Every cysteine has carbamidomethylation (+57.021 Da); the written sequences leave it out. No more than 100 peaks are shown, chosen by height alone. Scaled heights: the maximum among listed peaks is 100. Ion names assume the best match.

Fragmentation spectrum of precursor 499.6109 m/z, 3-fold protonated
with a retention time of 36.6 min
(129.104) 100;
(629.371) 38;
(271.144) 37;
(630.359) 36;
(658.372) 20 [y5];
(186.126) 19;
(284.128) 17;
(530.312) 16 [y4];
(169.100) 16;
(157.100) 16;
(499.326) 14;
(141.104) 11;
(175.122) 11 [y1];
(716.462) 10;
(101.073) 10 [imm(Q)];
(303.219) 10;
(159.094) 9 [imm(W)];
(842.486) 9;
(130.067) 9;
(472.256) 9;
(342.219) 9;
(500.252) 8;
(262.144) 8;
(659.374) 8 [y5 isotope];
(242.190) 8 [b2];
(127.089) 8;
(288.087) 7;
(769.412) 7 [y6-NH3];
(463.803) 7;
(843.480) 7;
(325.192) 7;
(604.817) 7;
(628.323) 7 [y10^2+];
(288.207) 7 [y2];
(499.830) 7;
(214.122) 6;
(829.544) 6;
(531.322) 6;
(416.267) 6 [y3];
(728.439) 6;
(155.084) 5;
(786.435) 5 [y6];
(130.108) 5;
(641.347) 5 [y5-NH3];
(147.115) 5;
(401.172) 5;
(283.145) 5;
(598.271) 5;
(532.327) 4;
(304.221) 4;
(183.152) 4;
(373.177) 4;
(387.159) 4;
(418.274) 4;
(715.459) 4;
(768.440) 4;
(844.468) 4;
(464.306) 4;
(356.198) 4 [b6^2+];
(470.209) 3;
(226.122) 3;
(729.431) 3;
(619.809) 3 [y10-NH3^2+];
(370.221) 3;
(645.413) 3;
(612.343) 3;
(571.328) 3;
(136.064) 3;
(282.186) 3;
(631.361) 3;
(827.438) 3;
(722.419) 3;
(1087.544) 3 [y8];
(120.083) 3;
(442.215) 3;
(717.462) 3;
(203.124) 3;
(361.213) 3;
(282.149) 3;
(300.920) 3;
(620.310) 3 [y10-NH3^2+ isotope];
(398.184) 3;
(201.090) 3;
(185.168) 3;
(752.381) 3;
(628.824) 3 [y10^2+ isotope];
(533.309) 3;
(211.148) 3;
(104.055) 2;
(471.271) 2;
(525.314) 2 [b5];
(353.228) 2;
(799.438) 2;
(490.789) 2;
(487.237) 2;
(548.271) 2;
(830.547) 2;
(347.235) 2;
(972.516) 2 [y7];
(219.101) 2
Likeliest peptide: IKPADWQQNQLR
Confidence: 99%
Other possibilities: none close
PTMs: none; Elemental formula: C66H105N21O19; Calculated mass: 1495.7896 Da; Mass error: +14.2 ppm; Order not shown by the fragments: I1-K2, P3-A4
Probably co-isolated: GVNVPNASIK (2+, m/z 499.79): 147.12: y1; 157.10: b2; 271.14: b3; 347.24: y3; 418.27: y4; 629.37: y6; 728.44: y7; 842.49: y8

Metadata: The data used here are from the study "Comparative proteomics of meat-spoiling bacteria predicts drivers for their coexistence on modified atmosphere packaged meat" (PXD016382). The sample: material: bacterial cells; medium: meat simulation medium; time: exponential growth phase. Peptides were generated by digestion with trypsin. The mass spectrometer used was Q Exactive HF-X, with HCD as the fragmentation method.